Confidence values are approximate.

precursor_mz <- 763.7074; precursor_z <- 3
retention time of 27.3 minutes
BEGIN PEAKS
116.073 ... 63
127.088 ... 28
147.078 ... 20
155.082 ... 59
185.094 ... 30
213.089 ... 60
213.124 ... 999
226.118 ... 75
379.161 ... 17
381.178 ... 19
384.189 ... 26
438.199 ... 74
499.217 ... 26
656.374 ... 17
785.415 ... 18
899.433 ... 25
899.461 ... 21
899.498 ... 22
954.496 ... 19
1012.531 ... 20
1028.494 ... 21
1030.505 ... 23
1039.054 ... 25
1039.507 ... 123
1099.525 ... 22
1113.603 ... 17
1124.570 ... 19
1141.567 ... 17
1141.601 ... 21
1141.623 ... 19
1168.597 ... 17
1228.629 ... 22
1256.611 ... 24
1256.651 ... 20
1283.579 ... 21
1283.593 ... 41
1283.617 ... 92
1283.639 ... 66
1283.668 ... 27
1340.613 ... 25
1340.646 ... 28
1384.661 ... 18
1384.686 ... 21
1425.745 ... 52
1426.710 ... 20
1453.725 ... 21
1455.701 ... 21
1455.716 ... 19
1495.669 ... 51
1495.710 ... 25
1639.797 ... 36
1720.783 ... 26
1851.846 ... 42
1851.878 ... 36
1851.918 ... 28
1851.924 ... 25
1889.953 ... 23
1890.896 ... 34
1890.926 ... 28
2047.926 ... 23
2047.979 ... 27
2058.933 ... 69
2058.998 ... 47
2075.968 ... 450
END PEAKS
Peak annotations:
* 127.09 = a2
* 155.08 = b2
* 213.12 = y2
* 226.12 = b3
* 381.18 = y4-H2O
* 384.19 = PSAQ internal
* 438.20 = b5
* 499.22 = PSAQD internal
* 1851.92 = y18
* 1890.93 = b19
Best candidate: GPAPDPSAQDELGRTLDGIGEPP
Probability correct: 0.90
Modifications: none
Formula: C97H153N27O37
Monoisotopic mass: 2288.0921 Da
Backbone bonds with an ion: 5 of 22
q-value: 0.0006
Protein match: Phosphatidylinositol-3,5-bisphosphate 3-phosphatase MTMR4 (MTMR4, Q9NYA4)
Protein positions: 730-752
Stretches of unproven order: G1-P2, P4-D5, P6-I19, G20-E21

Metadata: The origin of the sample is Homo sapiens. Sample details: run type: fraction series; strain: IHW09090; material: HLA-homozygous B lymphoblastoid cells; medium: RPMI with 15% fetal bovine serum and sodium pyruvate; extract: HLA-DQ-bound peptides (SPVL3 antibody affinity eluate); fraction: RP-HPLC fraction 23. Prep note: protease digestion skipped. Mass spectrometer used: TripleTOF 5600.